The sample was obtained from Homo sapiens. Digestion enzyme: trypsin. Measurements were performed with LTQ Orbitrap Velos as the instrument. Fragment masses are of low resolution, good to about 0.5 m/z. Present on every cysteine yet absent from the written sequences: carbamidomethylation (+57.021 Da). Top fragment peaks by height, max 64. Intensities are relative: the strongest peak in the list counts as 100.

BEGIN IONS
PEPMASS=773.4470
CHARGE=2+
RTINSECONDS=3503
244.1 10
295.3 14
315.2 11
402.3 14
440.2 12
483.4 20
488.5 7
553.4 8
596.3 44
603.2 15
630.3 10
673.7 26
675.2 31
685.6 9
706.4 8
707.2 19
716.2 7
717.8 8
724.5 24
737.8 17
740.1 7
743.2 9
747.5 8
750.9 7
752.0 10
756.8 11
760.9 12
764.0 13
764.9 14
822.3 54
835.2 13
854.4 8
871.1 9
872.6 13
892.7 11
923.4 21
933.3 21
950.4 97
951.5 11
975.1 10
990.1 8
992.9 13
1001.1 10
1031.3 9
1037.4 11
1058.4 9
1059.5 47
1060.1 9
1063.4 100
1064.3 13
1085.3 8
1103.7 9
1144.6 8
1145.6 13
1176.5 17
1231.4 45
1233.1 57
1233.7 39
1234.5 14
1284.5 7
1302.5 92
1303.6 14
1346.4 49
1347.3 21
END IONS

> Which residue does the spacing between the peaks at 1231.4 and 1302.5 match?
A gap of 71.1 fits alanine (A), residue mass 71.0.

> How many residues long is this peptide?
14 amino acid residues.

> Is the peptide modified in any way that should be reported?
No.

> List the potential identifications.
AKIGLIQFCLSAPK
Posterior probability: 0.99

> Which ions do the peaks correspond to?
244.1 -> y2, 295.3 -> b3-H2O, 315.2 -> y3, 402.3 -> y4, 483.4 -> b5, 596.3 -> b6, 673.7 -> y12^2, 675.2 -> y6, 706.4 -> b7-H2O, 724.5 -> b7, 737.8 -> y13^2, 822.3 -> y7, 854.4 -> b8-NH3, 933.3 -> y8-NH3, 950.4 -> y8, 951.5 -> y8 isotope, 1031.3 -> b9, 1063.4 -> y9, 1064.3 -> y9 isotope, 1144.6 -> b10, 1176.5 -> y10, 1231.4 -> b11, 1233.7 -> y11, 1234.5 -> y11 isotope, 1284.5 -> b12-H2O, 1302.5 -> b12, 1303.6 -> b12 isotope, 1346.4 -> y12, 1347.3 -> y12 isotope

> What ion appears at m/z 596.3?
m/z 596.3 is identified as b6, representing the first 6 residues (AKIGLI), charge 1+.